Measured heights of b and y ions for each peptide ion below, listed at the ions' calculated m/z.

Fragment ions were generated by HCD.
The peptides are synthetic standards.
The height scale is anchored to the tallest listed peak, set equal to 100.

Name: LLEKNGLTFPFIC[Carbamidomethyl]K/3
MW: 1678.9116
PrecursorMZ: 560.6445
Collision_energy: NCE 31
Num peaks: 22
147.113 4 y1
227.175 14 b2
307.143 24 y2
332.678 57 y5^2
356.218 3 b3
406.212 8 y6^2
420.228 15 y3
435.258 2 b8^2
567.296 19 y4
598.356 3 b5
655.377 4 b6
662.858 4 y11^2
664.349 100 y5
727.379 4 y12^2
767.410 1 b13^2
768.461 6 b7
783.921 4 y13^2
811.417 13 y6
869.509 14 b8
912.465 10 y7
1016.578 5 b9
1082.570 4 y9

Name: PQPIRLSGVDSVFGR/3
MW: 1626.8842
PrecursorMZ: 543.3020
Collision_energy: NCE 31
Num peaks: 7
175.119 1 y1
226.119 16 b2
379.209 2 y3
565.309 5 y5
680.336 2 y6
701.894 100 y13^2
765.923 7 y14^2

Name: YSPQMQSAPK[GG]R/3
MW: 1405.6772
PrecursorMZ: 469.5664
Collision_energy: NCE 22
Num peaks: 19
175.119 1 y1
251.103 24 b2
257.658 9 y3^2
293.177 2 y4^2
336.693 1 y5^2
400.722 1 y6^2
466.243 2 y7^2
476.214 5 b4
514.310 40 y3
530.272 1 y8^2
578.798 100 y9^2
585.347 5 y4
607.254 4 b5
622.314 10 y10^2
672.379 14 y5
735.313 2 b6
800.437 3 y6
822.345 2 b7
931.478 4 y7

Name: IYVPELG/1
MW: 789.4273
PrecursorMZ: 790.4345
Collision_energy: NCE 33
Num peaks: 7
189.123 10 y2
277.155 52 b2
318.166 6 y3
376.223 6 b3
415.219 100 y4
473.276 2 b4
514.287 9 y5